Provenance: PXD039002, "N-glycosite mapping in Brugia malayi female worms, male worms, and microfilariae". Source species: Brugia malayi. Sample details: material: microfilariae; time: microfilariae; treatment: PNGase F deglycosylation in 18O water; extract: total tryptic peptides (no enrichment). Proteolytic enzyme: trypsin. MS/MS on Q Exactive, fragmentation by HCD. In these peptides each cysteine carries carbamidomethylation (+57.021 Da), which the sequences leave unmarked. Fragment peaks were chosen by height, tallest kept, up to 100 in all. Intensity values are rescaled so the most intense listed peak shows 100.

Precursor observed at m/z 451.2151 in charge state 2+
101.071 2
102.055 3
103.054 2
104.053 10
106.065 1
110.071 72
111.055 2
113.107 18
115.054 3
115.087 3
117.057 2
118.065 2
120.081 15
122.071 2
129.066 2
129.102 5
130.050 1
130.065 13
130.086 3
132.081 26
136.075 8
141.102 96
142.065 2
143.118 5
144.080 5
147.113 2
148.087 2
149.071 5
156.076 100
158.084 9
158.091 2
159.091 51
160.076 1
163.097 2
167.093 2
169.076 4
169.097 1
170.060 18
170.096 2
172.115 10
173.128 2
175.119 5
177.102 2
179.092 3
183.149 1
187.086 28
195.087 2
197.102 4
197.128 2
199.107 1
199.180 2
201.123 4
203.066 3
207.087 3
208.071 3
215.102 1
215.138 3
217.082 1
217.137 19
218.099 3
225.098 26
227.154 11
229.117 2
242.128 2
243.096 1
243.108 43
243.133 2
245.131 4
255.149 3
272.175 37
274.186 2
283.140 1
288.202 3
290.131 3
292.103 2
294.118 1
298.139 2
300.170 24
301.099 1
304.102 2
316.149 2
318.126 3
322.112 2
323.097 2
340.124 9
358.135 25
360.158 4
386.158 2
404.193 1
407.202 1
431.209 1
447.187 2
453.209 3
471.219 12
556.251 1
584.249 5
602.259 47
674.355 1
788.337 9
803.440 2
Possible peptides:
- LWMIDSH, 0.99
Theoretical neutral mass: 900.4164 Da
Bond coverage: 6 of 6
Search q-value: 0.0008
Residues the ladder does not order: none
Peak assignments: 156.08: y1 | 110.07: imm H | 159.09: imm W | 602.26: y5 | 243.11: y2 | 272.18: a2 | 225.10: y2-H2O | 358.14: y3 | 300.17: b2 | 217.14: internal MI-CO | 471.22: y4 | 104.05: imm M | 788.34: y6 | 340.12: y3-H2O | 584.25: y5-H2O | 201.12: internal ID-CO | 245.13: internal MI | 360.16: internal MID | 453.21: y4-H2O | 290.13: internal WM-CO | 318.13: internal WM | 203.07: internal DS | 229.12: internal ID | 316.15: internal IDS | 447.19: internal MIDS | 298.14: internal IDS-H2O | 431.21: b3